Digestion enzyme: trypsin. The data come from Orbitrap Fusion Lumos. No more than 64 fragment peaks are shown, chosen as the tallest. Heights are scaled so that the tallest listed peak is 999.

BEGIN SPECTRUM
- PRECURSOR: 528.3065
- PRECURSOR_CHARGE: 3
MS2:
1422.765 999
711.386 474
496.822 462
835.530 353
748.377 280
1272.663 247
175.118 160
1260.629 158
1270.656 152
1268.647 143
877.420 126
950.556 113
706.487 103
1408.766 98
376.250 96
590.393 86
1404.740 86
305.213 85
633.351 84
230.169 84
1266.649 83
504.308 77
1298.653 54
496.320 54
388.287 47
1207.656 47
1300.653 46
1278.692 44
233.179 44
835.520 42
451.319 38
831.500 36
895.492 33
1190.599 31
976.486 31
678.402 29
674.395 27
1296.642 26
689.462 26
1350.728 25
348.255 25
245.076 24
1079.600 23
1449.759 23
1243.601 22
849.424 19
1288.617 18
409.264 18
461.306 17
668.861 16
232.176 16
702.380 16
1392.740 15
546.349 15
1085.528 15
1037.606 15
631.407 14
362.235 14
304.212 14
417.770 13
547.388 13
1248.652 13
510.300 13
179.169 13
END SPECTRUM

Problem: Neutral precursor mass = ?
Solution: 1581.898 Da, which is the difference m/z − 1.00728 multiplied by 3.

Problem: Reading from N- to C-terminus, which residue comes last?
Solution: Residue: arginine (R).

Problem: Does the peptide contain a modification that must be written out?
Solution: Yep: a TMTpro tag on the N-terminus and a TMTpro tag on K7.

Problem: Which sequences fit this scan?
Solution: [TMTpro]-AQEDEVK[TMTpro]R (0.99)

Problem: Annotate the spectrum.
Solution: 175.12 y1, 304.21 y2²⁺, 305.21 intact tag, 348.26 a1, 376.25 b1, 409.26 y4-H2O²⁺, 504.31 b2, 590.39 y2-NH3, 633.35 b3, 689.46 y3-NH3, 706.49 y3, 748.38 b4, 835.53 y4, 849.42 a5, 877.42 b5, 950.56 y5, 976.49 b6, 1079.60 y6, 1207.66 y7

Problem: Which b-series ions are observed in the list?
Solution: b1, b2, b3, b4, b5 and b6.

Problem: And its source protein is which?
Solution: Sec1 family domain-containing protein 1 (Scfd1, Q8BRF7), residues 347 to 354.